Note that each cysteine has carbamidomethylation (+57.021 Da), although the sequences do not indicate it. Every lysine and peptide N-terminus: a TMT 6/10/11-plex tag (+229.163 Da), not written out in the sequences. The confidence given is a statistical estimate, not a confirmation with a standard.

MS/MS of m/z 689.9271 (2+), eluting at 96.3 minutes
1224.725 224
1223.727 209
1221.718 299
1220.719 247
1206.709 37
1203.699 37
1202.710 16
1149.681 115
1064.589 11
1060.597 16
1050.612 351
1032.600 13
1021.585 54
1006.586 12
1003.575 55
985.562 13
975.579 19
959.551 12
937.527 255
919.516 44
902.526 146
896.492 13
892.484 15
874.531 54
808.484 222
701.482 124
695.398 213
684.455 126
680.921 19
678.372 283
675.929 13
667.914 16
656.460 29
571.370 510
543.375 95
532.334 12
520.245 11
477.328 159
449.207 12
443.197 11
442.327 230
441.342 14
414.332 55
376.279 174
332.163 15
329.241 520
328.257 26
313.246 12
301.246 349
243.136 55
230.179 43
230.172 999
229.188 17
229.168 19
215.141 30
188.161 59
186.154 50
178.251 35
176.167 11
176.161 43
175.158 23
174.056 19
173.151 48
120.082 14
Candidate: VIEIW[Dioxidation]TK (high)
Modifications: dioxidation on W5; Monoisotopic mass: 1377.8273 Da; Precursor mass error: +8.9 ppm; Share of listed intensity explained: 72%; Precursor neutral mass: 1377.840 Da; Residues whose order the peaks leave open: none
Fragment assignments:
1224.725 224 [n/a]
1223.727 209 [n/a]
1221.718 299 [n/a]
1220.719 247 [n/a]
1206.709 37 [n/a]
1203.699 37 [n/a]
1202.710 16 [n/a]
1149.681 115 [n/a]
1064.589 11 [n/a]
1060.597 16 [n/a]
1050.612 351 [y6]
1032.600 13 [y6-H2O]
1021.585 54 [n/a]
1006.586 12 [n/a]
1003.575 55 [b6]
985.562 13 [b6-H2O]
975.579 19 [a6]
959.551 12 [n/a]
937.527 255 [y5]
919.516 44 [y5-H2O]
902.526 146 [b5]
896.492 13 [n/a]
892.484 15 [n/a]
874.531 54 [a5]
808.484 222 [y4]
701.482 124 [n/a]
695.398 213 [y3]
684.455 126 [b4]
680.921 19 [prec-H2O²⁺]
678.372 283 [y3-NH3]
675.929 13 [n/a]
667.914 16 [n/a]
656.460 29 [a4]
571.370 510 [b3]
543.375 95 [a3]
532.334 12 [n/a]
520.245 11 [n/a]
477.328 159 [y2]
449.207 12 [n/a]
443.197 11 [n/a]
442.327 230 [b2]
441.342 14 [n/a]
414.332 55 [a2]
376.279 174 [y1]
332.163 15 [int(IW[Dioxidation])]
329.241 520 [b1]
328.257 26 [n/a]
313.246 12 [n/a]
301.246 349 [a1]
243.136 55 [int(IE)]
230.179 43 [n/a]
230.172 999 [cleaved tag]
229.188 17 [n/a]
229.168 19 [n/a]
215.141 30 [int(IE-CO)]
188.161 59 [n/a]
186.154 50 [n/a]
178.251 35 [n/a]
176.167 11 [n/a]
176.161 43 [n/a]
175.158 23 [n/a]
174.056 19 [n/a]
173.151 48 [n/a]
120.082 14 [n/a]

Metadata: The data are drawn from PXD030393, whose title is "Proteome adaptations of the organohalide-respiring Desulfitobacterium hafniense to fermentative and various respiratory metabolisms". The sample material stems from Desulfitobacterium hafniense DCB-2. Digestion was done with trypsin. The peptide ions were fragmented by HCD; the mass spectrometer was Orbitrap Fusion Lumos.